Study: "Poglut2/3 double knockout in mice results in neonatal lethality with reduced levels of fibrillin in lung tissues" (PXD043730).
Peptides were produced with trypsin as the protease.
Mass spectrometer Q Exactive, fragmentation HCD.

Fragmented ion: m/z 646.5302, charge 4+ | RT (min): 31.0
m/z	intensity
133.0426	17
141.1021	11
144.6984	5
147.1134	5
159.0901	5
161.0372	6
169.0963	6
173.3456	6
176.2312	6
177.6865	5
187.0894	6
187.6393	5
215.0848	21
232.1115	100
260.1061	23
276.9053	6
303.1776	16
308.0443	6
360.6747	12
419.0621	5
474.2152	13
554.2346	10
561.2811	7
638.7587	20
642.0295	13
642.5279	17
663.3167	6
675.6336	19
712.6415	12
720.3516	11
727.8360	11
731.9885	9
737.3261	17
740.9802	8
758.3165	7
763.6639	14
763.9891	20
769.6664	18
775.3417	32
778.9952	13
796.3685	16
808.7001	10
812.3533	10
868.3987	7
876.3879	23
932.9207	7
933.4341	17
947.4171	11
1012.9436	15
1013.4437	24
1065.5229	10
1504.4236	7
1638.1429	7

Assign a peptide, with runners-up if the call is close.
C[+57.0215]VNGQC[+57.0215]IC[+57.0215]HEGFTGKDC[+57.0215]KEQR
Probability: 99%

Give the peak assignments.
303.1776 is y2, 720.3516 is y5, 360.6747 is y5²⁺, 561.2811 is y9²⁺, 663.3167 is y11²⁺, 727.8360 is y12²⁺, 796.3685 is y13²⁺, 876.3879 is y14²⁺, 932.9207 is y15²⁺, 1012.9436 is y16²⁺, 675.6336 is y16³⁺, 737.3261 is y18³⁺, 775.3417 is y19³⁺, 260.1061 is b2, 133.0426 is a1, 232.1115 is a2, 642.0295 is precursor-H2O⁴⁺, 1013.4437 is y16²⁺ iso1